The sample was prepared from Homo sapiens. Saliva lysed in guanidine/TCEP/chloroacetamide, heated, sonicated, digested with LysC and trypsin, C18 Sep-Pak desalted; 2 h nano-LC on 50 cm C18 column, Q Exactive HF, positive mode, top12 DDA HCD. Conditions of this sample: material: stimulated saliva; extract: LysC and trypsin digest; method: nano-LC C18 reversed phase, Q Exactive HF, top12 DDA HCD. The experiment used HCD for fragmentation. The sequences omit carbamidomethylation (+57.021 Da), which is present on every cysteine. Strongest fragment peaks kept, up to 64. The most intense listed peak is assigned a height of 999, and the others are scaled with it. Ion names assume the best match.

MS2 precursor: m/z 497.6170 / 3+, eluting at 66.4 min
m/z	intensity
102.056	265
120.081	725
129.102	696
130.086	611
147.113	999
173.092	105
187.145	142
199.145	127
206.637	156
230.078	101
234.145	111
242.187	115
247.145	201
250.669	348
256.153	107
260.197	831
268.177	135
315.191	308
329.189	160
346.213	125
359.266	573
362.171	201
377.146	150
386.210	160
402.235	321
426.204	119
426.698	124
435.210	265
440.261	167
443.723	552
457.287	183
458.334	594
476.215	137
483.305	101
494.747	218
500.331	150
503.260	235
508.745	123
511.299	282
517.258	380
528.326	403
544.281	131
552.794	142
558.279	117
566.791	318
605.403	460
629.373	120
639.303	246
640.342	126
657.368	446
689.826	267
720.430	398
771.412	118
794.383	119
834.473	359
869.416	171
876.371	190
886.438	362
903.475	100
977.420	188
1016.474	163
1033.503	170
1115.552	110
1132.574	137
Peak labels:
y1	147.11
y2	260.20
y3	359.27
y4	458.33
y5	605.40
y6	720.43
y7	834.47
b4	457.29
b5	528.33
b6	657.37
b6^2	329.19
b7	771.41
b7^2	386.21
b8	886.44
b8^2	443.72
b9	1033.50
b9^2	517.26
b10	1132.57
b10^2	566.79
y1-18	129.10
y1-17	130.09
y2-18	242.19
b2-17	268.18
b4-17	440.26
b5-17	511.30
b5-17^2	256.15
b6-17	640.34
b8-17	869.42
b8-17^2	435.21
b9-17	1016.47
b9-17^2	508.75
b10-17	1115.55
b10-17^2	558.28
a5	500.33
a6	629.37
internal TA	173.09
internal VV	199.15
internal ND	230.08
internal FV	247.15
internal FVV	346.21
internal DFV	362.17
internal NDF	377.15
internal NDFV	476.22
immonium E	102.06
immonium F	120.08
Suggested sequence: KRTAAENDFVVLK
Confidence in the match: 0.99
Molecular formula: C66H111N19O20
From protein: Keratin, type II cytoskeletal 4 (KRT4, P19013)
Location: 233-245
Neutral mass: 1489.829 Da
Residues the ladder does not order: K1-A4